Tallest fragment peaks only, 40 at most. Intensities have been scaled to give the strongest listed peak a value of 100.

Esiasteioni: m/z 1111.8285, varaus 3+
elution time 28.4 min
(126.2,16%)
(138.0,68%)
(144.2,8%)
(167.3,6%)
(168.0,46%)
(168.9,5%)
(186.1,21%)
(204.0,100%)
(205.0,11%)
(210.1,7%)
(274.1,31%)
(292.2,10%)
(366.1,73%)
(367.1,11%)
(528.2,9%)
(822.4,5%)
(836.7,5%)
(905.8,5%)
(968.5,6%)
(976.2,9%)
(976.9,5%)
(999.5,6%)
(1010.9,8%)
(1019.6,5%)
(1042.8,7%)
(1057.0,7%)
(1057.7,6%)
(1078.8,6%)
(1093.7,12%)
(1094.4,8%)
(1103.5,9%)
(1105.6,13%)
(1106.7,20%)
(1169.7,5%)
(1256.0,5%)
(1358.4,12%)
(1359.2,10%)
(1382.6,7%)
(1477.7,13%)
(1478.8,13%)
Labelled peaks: no assignments
Rank 1: unknown
Observed mass: 3332.464 Da

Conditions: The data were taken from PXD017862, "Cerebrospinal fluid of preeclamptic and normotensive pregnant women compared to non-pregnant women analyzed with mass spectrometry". Species of origin: Homo sapiens. Sample conditions: material: cerebrospinal fluid; clinical group: non-pregnant. For digestion, trypsin was used. These are HCD spectra acquired on Orbitrap Fusion Lumos. Low-resolution MS/MS; allow 0.5 m/z on fragment masses.